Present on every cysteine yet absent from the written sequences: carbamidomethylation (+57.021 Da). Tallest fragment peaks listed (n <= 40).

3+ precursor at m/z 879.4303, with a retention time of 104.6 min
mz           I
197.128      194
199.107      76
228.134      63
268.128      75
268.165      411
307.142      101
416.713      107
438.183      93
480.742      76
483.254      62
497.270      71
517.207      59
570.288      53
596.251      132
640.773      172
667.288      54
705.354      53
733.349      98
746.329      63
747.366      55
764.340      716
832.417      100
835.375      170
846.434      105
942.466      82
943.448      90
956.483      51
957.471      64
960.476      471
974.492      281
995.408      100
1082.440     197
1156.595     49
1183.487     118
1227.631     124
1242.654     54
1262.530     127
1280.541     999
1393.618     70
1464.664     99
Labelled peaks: 307.142 y2+, 438.183 y3+, 596.251 y5+, 667.288 y6+, 764.340 y7+, 835.375 y8+, 995.408 y9+, 1082.440 y10+, 1183.487 y11+, 1280.541 y12+, 640.773 y12++, 1393.618 y13+, 1464.664 y14+, 483.254 b5+, 570.288 b6+, 733.349 b7+, 832.417 b8+, 960.476 b9+, 746.329 y7-H2O+, 1262.530 y12-H2O+, 942.466 b9-H2O+, 943.448 b9-NH3+, 228.134 a3+, 705.354 a7+, 199.107 int(PT), 517.207 int(PTSCA)
Suggested sequence: PASLNSYVQP(ox)VALPTSCAPAGTMCK
Certainty: strong
Modified residues: oxidation on P10
Chemical formula: C112H182N30O37S3
Precursor error: +9.3 ppm
Neutral mass: 2635.269 Da
Residues the ladder does not order: P1-N5, P10-V11, G21-T22, C24-K25

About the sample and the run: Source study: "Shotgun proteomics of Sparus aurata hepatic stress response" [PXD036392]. The analysed material came from Sparus aurata. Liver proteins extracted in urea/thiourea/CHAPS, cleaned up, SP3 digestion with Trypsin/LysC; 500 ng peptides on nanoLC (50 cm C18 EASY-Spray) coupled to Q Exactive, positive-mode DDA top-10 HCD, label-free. Sample details: material: liver; trial: hypoxia; time: 48 h. For digestion, trypsin was used. Run on Q Exactive.